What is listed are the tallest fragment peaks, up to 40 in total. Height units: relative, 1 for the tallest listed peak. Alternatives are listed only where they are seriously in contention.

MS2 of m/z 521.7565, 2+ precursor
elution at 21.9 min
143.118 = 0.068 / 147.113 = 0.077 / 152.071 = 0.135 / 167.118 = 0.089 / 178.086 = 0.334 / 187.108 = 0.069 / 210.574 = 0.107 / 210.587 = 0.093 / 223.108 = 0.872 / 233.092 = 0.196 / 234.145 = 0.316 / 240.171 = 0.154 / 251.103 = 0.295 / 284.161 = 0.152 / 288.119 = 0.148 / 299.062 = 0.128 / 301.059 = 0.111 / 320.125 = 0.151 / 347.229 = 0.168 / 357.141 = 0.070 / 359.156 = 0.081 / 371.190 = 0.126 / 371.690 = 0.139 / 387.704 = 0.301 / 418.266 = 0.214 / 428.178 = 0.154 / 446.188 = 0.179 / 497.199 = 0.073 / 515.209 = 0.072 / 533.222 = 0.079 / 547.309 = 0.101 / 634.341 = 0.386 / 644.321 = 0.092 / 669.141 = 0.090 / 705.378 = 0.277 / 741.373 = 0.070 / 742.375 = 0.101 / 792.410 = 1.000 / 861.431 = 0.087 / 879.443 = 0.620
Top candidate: YSSASEAISK (confidence 99%)
Molecular formula: C44H71N11O18
Calculated monoisotopic mass: 1041.4979 Da
Mass error: +0.6 ppm
Share of listed intensity explained: 66%
Neutral mass: 1041.498 Da
Stretches of unproven order: none
Peak identities: 147.113 (y1); 223.108 (a2); 233.092 (b2-H2O); 234.145 (y2); 251.103 (b2); 288.119 (int. ASE); 320.125 (b3-H2O); 347.229 (y3); 359.156 (int. ASEA); 387.704 (y8-H2O²⁺); 418.266 (y4); 547.309 (y5); 634.341 (y6); 705.378 (y7); 792.410 (y8); 861.431 (y9-H2O); 879.443 (y9)

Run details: This one is from Mus musculus. Sample conditions: material: cerebrospinal fluid. Proteins were cut into peptides with trypsin. Instrument used: Q Exactive HF. Fragmentation used: HCD.